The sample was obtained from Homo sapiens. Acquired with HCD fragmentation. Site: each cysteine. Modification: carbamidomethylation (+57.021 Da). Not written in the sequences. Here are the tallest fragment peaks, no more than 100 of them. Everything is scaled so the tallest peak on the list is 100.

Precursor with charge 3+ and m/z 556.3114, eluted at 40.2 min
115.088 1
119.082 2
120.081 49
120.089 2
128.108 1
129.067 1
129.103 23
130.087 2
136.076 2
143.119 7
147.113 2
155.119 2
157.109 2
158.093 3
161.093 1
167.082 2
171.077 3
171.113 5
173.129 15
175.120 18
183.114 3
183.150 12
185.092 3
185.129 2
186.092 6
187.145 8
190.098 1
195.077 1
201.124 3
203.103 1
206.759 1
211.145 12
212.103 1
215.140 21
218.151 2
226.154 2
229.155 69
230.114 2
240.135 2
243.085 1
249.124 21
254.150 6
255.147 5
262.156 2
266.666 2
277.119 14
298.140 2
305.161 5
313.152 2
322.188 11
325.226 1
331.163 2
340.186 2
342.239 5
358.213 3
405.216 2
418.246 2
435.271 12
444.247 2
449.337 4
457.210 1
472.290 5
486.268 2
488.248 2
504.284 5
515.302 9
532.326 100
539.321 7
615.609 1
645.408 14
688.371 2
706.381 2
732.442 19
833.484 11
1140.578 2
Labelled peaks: [(120.081, "imm F"), (136.076, "imm Y"), (157.109, "y1-18"), (158.093, "y1-17"), (173.129, "int(VT-28)"), (175.120, "y1"), (183.114, "int(VT-18)"), (183.150, "int(LP-28)"), (185.092, "int(TT-18)"), (201.124, "int(VT)"), (203.103, "int(TT)"), (211.145, "int(LP)"), (212.103, "int(TQ-18)"), (230.114, "int(TQ)"), (249.124, "a2"), (266.666, "y4^2"), (277.119, "b2"), (305.161, "y2-17"), (313.152, "int(TTQ-18)"), (322.188, "y2"), (331.163, "int(TTQ)"), (358.213, "y6-17^2"), (405.216, "b3"), (418.246, "y3-17"), (435.271, "y3"), (486.268, "b4-18"), (504.284, "b4"), (515.302, "y4-17"), (532.326, "y4"), (645.408, "y5"), (688.371, "b6-18"), (706.381, "b6"), (732.442, "y6"), (833.484, "y7")]
Candidate: [Acetyl]-AYKVTTQTSLPLFR
Estimated probability: 99%
Alternatives: -
Chemical formula: C77H123N19O22
Theoretical neutral mass: 1665.9090 Da
Precursor error: +2.0 ppm
Bond coverage: 11 of 13
Source protein: Sorting nexin-1 (SNX1, Q13596)
Species: Homo sapiens